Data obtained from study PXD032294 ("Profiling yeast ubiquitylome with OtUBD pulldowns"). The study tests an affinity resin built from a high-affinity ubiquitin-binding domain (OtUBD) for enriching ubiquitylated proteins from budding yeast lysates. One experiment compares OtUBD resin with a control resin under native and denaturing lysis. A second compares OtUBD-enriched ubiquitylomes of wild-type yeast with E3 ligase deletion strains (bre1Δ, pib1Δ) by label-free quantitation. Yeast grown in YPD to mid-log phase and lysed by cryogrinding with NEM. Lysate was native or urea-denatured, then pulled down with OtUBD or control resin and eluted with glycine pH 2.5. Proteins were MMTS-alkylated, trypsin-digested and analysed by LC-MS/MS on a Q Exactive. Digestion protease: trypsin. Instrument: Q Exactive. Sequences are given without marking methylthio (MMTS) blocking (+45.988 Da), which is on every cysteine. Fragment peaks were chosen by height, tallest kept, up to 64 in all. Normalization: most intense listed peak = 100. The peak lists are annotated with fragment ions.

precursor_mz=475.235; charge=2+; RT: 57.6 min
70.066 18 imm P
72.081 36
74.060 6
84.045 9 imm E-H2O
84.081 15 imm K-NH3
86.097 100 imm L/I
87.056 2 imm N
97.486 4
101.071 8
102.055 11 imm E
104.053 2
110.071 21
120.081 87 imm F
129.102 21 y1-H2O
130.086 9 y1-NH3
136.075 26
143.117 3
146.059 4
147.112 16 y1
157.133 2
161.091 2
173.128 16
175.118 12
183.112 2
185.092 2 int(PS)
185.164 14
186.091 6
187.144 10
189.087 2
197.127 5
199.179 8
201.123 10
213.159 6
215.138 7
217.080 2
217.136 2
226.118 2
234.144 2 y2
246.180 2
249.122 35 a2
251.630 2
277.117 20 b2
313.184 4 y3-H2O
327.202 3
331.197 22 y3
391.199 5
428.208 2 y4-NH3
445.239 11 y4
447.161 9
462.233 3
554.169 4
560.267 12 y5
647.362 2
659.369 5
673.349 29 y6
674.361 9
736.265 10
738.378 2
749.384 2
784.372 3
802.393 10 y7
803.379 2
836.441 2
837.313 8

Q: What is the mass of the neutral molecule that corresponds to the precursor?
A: The expression (m/z − 1.00728) × 2 evaluates to 948.455 Da.

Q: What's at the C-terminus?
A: K = lysine.

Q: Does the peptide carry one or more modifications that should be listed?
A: No modifications to list.

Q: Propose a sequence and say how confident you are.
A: FEIDNPSK - 0.99

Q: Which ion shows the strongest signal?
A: Assignment for m/z 86.097: imm L/I, i.e. the immonium ion of leucine or isoleucine.

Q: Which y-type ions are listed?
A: y1, y2, y3, y4, y5, y6 and y7.